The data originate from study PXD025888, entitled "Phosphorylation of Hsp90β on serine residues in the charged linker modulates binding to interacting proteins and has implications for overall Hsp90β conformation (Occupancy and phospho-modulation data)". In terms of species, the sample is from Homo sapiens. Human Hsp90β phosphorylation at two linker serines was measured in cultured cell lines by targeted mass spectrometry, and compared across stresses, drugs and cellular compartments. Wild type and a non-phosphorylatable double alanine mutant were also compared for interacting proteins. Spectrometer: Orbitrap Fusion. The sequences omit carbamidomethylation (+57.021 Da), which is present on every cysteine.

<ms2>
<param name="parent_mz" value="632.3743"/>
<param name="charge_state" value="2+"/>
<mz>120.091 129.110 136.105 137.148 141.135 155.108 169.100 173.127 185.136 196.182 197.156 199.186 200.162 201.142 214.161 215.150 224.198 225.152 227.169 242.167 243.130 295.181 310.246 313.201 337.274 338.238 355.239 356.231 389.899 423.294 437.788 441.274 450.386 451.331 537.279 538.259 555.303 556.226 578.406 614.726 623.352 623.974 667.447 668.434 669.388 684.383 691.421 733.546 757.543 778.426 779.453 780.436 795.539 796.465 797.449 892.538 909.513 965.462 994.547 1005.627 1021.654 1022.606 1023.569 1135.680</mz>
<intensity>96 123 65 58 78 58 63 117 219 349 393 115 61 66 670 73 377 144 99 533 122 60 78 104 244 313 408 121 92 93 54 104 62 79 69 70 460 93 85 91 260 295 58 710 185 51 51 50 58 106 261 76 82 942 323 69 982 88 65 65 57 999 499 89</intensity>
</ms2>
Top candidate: not identified
Observed mass: 1262.734 Da